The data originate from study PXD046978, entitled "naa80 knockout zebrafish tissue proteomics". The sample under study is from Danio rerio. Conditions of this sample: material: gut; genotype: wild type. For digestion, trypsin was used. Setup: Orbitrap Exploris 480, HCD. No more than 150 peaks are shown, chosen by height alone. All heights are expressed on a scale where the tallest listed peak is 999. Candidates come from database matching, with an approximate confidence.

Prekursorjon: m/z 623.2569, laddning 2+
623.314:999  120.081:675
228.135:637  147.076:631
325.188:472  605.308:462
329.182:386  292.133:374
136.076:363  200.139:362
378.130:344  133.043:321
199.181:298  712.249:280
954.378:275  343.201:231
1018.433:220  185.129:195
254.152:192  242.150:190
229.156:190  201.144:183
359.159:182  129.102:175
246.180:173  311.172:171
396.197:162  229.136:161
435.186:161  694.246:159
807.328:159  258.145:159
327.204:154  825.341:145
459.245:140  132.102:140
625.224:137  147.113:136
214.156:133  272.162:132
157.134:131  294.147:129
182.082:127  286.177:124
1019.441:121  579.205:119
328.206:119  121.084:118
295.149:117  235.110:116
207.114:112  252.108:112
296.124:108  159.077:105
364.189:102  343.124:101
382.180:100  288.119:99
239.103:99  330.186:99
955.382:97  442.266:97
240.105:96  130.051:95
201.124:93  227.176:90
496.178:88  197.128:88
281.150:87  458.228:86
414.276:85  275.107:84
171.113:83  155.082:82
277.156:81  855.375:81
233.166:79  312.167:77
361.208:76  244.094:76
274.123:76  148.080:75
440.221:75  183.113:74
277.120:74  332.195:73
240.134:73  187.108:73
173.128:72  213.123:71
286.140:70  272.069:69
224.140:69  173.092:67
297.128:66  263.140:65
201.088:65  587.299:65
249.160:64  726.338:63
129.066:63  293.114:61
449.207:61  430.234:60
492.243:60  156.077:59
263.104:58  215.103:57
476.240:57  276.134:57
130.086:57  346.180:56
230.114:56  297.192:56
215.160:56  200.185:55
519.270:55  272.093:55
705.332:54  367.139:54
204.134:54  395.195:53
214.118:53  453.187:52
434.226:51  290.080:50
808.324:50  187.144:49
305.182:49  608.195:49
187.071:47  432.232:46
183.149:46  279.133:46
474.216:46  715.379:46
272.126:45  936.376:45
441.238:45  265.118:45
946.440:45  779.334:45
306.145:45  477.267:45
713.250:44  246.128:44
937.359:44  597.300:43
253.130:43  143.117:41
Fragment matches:
- 292.13: y2
- 133.04: immonium C(cam)
- 712.25: b6
- 954.38: b8
- 694.25: b6-H2O
- 807.33: b7-H2O
- 825.34: b7
- 132.10: y1
- 625.22: b5
- 252.11: b2
- 955.38: b8 isotope
- 496.18: b4
- 274.12: y2-H2O
- 367.14: b3
- 608.20: b5-NH3
- 936.38: b8-H2O
- 713.25: b6 isotope
- 937.36: b8-NH3
Call: NHDEESLEC[Carbamidomethyl]L (90%)
Molecular formula: C49H76N14O22S
Monoisotopic mass: 1244.4979 Da
Error: +1.1 ppm
Share of listed intensity explained: 14%
Backbone bonds with an ion: 8 of 9
Observed mass: 1244.499 Da
Termini: one end was not made by the enzyme